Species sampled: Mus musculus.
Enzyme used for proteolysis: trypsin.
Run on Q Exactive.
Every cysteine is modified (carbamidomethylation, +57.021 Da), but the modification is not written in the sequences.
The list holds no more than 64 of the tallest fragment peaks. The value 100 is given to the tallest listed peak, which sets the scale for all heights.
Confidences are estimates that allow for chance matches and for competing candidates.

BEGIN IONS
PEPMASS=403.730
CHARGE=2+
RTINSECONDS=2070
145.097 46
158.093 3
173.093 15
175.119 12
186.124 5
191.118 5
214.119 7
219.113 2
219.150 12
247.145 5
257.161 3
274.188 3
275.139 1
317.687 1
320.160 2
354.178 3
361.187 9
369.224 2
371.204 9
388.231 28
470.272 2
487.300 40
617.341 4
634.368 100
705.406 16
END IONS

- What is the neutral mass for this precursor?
  805.445 Da, which is the difference m/z − 1.00728 multiplied by 2.

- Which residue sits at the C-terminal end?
  Arginine (R)

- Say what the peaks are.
  145.097 = a2 | 158.093 = y1-17 | 173.093 = b2 | 175.119 = y1 | 186.124 = VN-28 internal | 191.118 = AF-28 internal | 214.119 = VN internal | 219.113 = AF internal | 219.150 = FV-28 internal | 247.145 = FV internal | 257.161 = y2-17 | 274.188 = y2 | 317.687 = y5^2 | 320.160 = b3 | 361.187 = FVN internal | 371.204 = y3-17 | 388.231 = y3 | 470.272 = y4-17 | 487.300 = y4 | 617.341 = y5-17 | 634.368 = y5 | 705.406 = y6

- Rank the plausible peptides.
    TAFVNVR (0.99)

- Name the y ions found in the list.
  y1, y2, y3, y4, y5 and y6.